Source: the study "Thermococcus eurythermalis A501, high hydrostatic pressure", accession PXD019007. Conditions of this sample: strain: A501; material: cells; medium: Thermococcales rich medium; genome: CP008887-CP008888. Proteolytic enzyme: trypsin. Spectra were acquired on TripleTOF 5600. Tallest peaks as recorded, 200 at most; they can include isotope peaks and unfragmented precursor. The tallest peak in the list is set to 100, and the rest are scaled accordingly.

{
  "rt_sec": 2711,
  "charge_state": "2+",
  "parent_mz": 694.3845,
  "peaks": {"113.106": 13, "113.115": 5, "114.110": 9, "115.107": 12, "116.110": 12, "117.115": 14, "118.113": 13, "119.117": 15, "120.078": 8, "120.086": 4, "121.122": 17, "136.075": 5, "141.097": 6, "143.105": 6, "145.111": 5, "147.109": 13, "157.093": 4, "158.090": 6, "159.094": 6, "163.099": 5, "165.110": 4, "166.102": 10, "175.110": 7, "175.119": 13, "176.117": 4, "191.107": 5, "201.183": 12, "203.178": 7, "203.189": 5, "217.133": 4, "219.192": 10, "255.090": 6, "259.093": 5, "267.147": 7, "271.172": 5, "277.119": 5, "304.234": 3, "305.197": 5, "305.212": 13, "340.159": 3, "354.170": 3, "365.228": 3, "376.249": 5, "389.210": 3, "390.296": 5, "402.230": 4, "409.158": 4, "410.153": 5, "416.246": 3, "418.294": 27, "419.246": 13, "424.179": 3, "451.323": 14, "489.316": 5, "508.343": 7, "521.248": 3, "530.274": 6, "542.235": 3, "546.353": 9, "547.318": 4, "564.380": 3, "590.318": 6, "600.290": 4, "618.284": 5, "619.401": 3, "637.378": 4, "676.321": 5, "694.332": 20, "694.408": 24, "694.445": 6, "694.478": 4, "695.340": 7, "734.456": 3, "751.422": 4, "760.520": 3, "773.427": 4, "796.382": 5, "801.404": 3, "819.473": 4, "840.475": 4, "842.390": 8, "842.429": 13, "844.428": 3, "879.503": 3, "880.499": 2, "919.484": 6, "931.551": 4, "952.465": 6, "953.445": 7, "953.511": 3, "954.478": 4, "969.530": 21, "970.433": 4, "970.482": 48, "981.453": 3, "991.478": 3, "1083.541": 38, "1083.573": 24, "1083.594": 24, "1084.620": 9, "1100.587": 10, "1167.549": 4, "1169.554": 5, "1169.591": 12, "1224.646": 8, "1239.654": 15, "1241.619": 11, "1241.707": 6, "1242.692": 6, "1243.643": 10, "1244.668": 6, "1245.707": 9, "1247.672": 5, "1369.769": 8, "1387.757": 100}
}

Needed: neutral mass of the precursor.
The m/z less the proton mass (1.00728), all multiplied by 2, is 1386.754 Da.

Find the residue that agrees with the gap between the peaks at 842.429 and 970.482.
The residue mass of glutamine (Q) is 128.059, which matches the gap of 128.053.

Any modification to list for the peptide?
Yes. What should be reported: an iTRAQ 8-plex tag on the N-terminus.

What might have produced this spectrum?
{"(itraq8)-IQFFEMLR": "95%"}

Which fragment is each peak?
970.482: y7, 1083.541: b6-NH3, 418.294: b1, 969.530: b5, 121.122: tag reporter, 119.117: tag reporter, 117.115: tag reporter, 419.246: y3, 113.106: tag reporter, 118.113: tag reporter, 305.212: whole tag, 175.119: y1, 842.429: y6, 115.107: tag reporter, 116.110: tag reporter, 1100.587: b6, 114.110: tag reporter, 546.353: b2, 953.445: y7-NH3, 530.274: y4-H2O, 158.090: y1-NH3, 952.465: y7-H2O, 390.296: a1, 113.115: tag reporter, 271.172: y2-NH3

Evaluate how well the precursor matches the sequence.
The error is -6.6 ppm relative to the theoretical m/z of 694.3891.